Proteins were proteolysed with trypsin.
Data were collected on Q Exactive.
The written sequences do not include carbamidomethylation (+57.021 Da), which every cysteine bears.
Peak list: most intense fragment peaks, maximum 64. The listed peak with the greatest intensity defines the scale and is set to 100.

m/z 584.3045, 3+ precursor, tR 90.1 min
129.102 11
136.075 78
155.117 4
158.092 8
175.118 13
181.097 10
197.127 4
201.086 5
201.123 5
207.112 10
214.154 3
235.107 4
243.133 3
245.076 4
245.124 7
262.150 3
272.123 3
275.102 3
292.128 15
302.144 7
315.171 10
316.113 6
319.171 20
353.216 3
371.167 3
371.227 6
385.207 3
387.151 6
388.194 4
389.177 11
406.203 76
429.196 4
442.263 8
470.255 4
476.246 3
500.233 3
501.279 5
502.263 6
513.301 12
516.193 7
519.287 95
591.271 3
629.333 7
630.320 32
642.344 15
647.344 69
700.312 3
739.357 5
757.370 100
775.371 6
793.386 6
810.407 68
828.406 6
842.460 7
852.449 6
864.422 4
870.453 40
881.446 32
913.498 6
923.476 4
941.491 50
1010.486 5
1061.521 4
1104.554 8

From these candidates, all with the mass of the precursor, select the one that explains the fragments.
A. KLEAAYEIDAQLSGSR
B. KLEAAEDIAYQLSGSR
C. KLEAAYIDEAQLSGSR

B. Matched b and y fragment ions: 10 for A, 16 for B and 10 for C.

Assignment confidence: 99%
Explained peaks:
m/z 136.075: Y immonium
m/z 158.092: y1-NH3
m/z 175.118: y1
m/z 201.086: int EA
m/z 201.123: int LS
m/z 207.112: int AY-CO
m/z 235.107: int AY
m/z 243.133: int LE
m/z 245.076: int ED
m/z 245.124: y2-NH3
m/z 262.150: y2
m/z 272.123: int EAA
m/z 292.128: int YQ
m/z 302.144: y3-NH3
m/z 315.171: y6-H2O 2+
m/z 316.113: int AED
m/z 319.171: y3
m/z 353.216: b3-H2O
m/z 371.227: b3
m/z 385.207: int LEAA
m/z 387.151: int AAED
m/z 388.194: y4-H2O
m/z 389.177: y4-NH3
m/z 406.203: y4
m/z 429.196: int AEDI
m/z 442.263: b4
m/z 476.246: int IAYQ
m/z 501.279: y5-H2O
m/z 502.263: y5-NH3
m/z 513.301: b5
m/z 519.287: y5
m/z 629.333: y6-H2O
m/z 630.320: y6-NH3
m/z 642.344: b6
m/z 647.344: y6
m/z 739.357: b7-H2O
m/z 757.370: b7
m/z 793.386: y7-NH3
m/z 810.407: y7
m/z 842.460: a8
m/z 852.449: b8-H2O
m/z 864.422: y8-NH3
m/z 870.453: b8
m/z 881.446: y8
m/z 913.498: a9
m/z 923.476: b9-H2O
m/z 941.491: b9
m/z 1104.554: b10